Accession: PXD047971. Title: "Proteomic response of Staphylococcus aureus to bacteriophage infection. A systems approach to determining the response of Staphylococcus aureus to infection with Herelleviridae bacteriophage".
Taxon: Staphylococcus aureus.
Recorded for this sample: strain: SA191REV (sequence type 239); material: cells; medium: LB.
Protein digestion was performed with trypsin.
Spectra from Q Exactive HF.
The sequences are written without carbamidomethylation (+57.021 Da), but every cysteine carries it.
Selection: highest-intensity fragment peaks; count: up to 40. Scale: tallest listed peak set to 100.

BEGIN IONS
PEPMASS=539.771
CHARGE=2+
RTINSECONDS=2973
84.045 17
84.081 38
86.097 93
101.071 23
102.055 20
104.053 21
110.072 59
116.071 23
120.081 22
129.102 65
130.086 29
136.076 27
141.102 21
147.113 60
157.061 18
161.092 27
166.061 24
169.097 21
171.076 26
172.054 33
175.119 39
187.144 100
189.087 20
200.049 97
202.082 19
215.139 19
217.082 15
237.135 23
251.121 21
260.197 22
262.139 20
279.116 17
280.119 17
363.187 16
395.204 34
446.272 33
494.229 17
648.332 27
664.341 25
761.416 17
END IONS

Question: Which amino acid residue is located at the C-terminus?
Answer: That is arginine (R).

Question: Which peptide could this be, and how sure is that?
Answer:
#1 TSELSDTGLR (99%)

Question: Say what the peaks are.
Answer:
ion	m/z
y1	175.12
y4	446.27
y6	648.33
y7	761.42
b2	189.09
b2-H2O	171.08
a2	161.09
Imm-E-H2O	84.05
Imm-L/I	86.10
Imm-E	102.06

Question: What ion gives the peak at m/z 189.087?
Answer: The peak at m/z 189.087 comes from b2, that is, the first 2 residues (TS), charge 1+.